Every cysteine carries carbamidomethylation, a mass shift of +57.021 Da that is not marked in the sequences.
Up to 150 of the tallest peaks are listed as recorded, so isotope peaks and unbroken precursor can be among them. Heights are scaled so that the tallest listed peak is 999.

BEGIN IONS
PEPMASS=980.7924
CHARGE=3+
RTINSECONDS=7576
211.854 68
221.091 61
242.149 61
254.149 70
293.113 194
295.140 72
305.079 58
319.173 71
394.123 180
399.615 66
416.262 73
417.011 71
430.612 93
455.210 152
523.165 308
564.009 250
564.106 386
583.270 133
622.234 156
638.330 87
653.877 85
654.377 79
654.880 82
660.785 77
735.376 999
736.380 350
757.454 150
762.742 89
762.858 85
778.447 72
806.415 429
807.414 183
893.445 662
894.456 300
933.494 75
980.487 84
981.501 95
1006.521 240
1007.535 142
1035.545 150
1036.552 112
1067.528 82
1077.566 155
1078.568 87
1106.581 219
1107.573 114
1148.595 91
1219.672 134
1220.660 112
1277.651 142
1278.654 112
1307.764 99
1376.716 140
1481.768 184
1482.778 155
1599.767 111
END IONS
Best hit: DDYEVSCPELDQLVEAALSAPGVYGSR, probability 0.99
PTMs: only the fixed ones
Intensity explained: 59%
Bonds covered: 13 of 26
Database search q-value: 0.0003
Order taken from the database: D1-Y3, S6-L13, G22-Y24, G25-R27
Fragment assignments: 221.091 is int YG; 242.149 is int QL; 254.149 is int PGV; 293.113 is int YE; 319.173 is y3; 394.123 is b3; 455.210 is int PELD; 523.165 is b4; 583.270 is int PELDQ; 622.234 is b5; 638.330 is y6; 735.376 is y7; 736.380 is y7 isotope; 806.415 is y8; 807.414 is y8 isotope; 893.445 is y9; 894.456 is y9 isotope; 1006.521 is y10; 1077.566 is y11; 1078.568 is y11 isotope; 1148.595 is y12; 1277.651 is y13; 1278.654 is y13 isotope; 1376.716 is y14

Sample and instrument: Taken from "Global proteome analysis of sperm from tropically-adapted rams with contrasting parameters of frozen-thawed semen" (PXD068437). The sample under study is from Ovis aries. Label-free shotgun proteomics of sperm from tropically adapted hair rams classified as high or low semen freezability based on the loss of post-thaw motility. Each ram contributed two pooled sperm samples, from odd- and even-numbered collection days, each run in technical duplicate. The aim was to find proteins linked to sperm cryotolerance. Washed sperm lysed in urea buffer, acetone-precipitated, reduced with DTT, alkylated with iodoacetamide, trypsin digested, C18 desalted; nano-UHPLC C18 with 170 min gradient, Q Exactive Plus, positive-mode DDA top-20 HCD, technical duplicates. Conditions of this sample: strain: hair sheep. The peptides come from proteins digested with trypsin. Acquired on Q Exactive Plus.